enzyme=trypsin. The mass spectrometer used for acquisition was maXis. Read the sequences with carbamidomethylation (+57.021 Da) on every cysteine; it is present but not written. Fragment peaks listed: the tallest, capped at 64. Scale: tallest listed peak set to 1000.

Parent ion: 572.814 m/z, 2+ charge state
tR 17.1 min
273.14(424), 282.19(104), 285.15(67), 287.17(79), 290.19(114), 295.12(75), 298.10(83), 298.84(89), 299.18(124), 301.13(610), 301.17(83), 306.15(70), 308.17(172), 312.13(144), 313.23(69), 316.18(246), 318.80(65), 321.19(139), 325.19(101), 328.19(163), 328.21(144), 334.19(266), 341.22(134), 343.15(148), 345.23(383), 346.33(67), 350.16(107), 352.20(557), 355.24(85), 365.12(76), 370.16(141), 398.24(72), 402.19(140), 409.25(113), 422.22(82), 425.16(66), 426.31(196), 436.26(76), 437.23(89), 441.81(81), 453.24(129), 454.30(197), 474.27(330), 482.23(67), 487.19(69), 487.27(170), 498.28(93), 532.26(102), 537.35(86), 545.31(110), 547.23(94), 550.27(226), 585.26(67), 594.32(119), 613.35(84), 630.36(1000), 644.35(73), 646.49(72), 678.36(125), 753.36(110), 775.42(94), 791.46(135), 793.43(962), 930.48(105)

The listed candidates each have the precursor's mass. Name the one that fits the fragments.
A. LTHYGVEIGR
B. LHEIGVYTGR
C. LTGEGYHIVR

A.

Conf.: high
Peak labels:
630.36 → y6
793.43 → y7
352.20 → b3
345.23 → y3
474.27 → y4
334.19 → b3-H2O
930.48 → y8
775.42 → y7-H2O
287.17 → y5^2+